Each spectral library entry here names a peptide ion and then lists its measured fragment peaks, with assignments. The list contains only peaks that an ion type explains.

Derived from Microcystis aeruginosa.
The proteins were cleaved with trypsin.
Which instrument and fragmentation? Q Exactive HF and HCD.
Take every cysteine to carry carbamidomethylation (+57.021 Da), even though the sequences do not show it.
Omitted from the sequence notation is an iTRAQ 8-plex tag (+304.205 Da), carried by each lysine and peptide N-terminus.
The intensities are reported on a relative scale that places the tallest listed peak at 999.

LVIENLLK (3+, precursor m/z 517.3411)
102.055 203 immonium E
305.209 205 cleaved tag
357.176 41 int IEN
390.298 96 a1
418.293 999 b1
451.314 752 y1
489.366 63 a2
564.398 309 y2
630.445 260 b3
759.488 160 b4
873.530 240 b5
Est. probability: 95%

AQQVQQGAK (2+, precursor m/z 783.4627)
101.071 149 immonium Q
305.210 693 cleaved tag
376.247 999 b1
451.316 581 y1
504.305 551 b2
579.376 331 y3
604.376 74 a3
632.364 705 b3
690.404 127 y4-NH3
703.440 153 a4
707.438 66 y4
731.433 413 b4
818.477 84 y5-NH3
835.500 67 y5
859.492 285 b5
934.564 145 y6
987.552 196 b6
1115.617 85 b8
Est. probability: 99%

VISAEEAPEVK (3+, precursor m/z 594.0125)
102.055 528 immonium E
288.119 79 int SAE
305.209 360 cleaved tag
326.170 100 int PEV
376.285 76 a1
388.743 365 y4^2
404.278 909 b1
451.315 999 y1
517.362 670 b2
550.384 515 y2
586.384 210 b3-H2O
604.395 215 b3
657.422 112 b4-H2O
675.432 225 b4
679.427 160 y3
776.479 385 y4
804.474 364 b5
933.515 284 b6
1004.553 100 b7
Est. probability: 99%

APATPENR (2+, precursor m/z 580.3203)
112.087 63 immonium R-NH3
175.119 368 y1
272.135 171 y2-NH3
289.162 480 y2
341.145 81 int PEN
348.252 144 a1
376.247 983 b1
498.231 258 y4-NH3
515.257 219 y4
687.342 79 y6
767.373 88 y7-NH3
784.394 999 y7
Est. probability: 99%

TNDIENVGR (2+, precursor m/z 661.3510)
112.087 294 immonium R-NH3
157.109 104 y1-H2O
158.092 390 y1-NH3
175.119 999 y1
215.113 140 y2-NH3
232.141 205 y2
428.224 131 y4-NH3
445.251 415 y4
574.296 144 y5
635.325 418 b3
652.346 110 prec-H2O^2
652.841 178 prec-NH3^2
687.379 734 y6
802.412 113 y7
916.449 224 y8
973.477 140 b6-H2O
991.497 167 b6
Est. probability: 99%

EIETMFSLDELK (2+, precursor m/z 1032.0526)
104.053 71 immonium M
305.208 248 cleaved tag
406.254 121 a1
434.251 999 b1
451.315 481 y1
519.337 73 a2
547.334 257 b2
564.396 84 y2
675.428 39 y3-H2O
676.374 198 b3
693.437 95 y3
759.417 89 b4-H2O
777.429 140 b4
890.455 39 b5-H2O
908.473 124 b5
1008.582 66 y6
1055.524 112 b6
1142.570 38 b7
Est. probability: 90%